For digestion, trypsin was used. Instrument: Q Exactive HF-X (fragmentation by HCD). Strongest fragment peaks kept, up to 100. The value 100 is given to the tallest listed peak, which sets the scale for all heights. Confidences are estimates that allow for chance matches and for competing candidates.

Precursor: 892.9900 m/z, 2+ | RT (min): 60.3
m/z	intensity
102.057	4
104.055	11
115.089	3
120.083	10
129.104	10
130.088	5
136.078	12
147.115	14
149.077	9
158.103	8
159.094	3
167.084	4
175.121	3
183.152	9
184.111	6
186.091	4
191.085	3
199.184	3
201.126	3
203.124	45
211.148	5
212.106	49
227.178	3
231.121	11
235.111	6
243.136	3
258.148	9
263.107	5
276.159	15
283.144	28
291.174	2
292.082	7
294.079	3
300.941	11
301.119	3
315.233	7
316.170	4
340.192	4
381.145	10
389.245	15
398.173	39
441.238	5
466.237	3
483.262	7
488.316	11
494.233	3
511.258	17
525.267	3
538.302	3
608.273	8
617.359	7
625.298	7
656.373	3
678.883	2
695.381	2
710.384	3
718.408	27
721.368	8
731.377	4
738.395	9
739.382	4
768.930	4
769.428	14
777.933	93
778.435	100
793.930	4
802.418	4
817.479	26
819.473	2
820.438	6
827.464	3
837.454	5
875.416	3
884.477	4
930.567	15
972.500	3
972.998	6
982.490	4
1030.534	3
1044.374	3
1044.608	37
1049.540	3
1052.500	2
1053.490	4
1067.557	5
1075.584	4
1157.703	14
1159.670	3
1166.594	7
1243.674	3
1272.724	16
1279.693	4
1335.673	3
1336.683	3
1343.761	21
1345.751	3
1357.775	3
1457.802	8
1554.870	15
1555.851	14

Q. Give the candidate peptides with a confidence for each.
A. MVPNADINLVTEVIEK
Match confidence: 99%
Other contenders: none in contention

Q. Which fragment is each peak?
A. 102.057 imm E; 104.055 imm M; 129.104 y(1)-H2O; 130.088 y(1)-NH3; 147.115 y(1); 203.124 a(2); 231.121 b(2); 258.148 y(2)-H2O; 276.159 y(2); 283.144 internal-PNA; 301.119 internal-NAD; 389.245 y(3); 398.173 internal-PNAD; 488.316 y(4); 511.258 internal-PNADI; 617.359 y(5); 718.408 y(6); 768.930 y(14)-H2O²⁺; 777.933 y(14)²⁺; 778.435 y(14)²⁺ M+1; 817.479 y(7); 827.464 y(15)²⁺; 884.477 p-NH3²⁺; 930.567 y(8); 1044.608 y(9); 1157.703 y(10); 1272.724 y(11); 1343.761 y(12); 1457.802 y(13); 1554.870 y(14)

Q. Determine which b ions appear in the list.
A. b2.